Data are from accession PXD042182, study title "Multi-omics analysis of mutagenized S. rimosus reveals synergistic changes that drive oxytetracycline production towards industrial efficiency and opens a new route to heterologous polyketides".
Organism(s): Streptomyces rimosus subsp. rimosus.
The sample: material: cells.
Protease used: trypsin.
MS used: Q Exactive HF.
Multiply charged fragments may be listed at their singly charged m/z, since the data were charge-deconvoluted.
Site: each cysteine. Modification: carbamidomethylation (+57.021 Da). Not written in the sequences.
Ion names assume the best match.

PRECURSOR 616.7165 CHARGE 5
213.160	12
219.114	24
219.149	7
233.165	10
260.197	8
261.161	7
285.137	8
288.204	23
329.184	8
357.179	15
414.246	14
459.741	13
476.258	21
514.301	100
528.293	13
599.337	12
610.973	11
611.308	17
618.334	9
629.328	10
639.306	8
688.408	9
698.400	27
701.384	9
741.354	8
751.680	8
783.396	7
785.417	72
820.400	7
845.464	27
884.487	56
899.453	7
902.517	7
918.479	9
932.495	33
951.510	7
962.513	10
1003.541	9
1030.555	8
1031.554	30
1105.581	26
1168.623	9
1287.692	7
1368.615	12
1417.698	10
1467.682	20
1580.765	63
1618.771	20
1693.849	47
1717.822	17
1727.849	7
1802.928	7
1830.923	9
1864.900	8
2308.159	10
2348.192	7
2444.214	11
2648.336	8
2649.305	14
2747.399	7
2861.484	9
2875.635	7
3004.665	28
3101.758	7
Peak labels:
ion	m/z
b(2)	219.114
y(2)	288.204
y(4)	514.301
y(5)	629.328
y(7)	785.417
y(8)	884.487
y(9)	1031.554
y(10)	1168.623
b(15)-NH3	1618.771
y(20)	2308.159
y(23)	2649.305
y(25)	2861.484
Possible identities: {"AFLVGFHSADRPHEAYIHFVGVDPELR": "high"}
Modifications: none
Calculated monoisotopic mass: 3078.5464 Da
Share of listed intensity explained: 35%
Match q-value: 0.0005
Taxon: Streptomyces rimosus
Observed mass: 3078.546 Da
Order taken from the database: A1-F2, L3-V4, G5-H7, S8-I17, G21-V22, P24-E25, L26-R27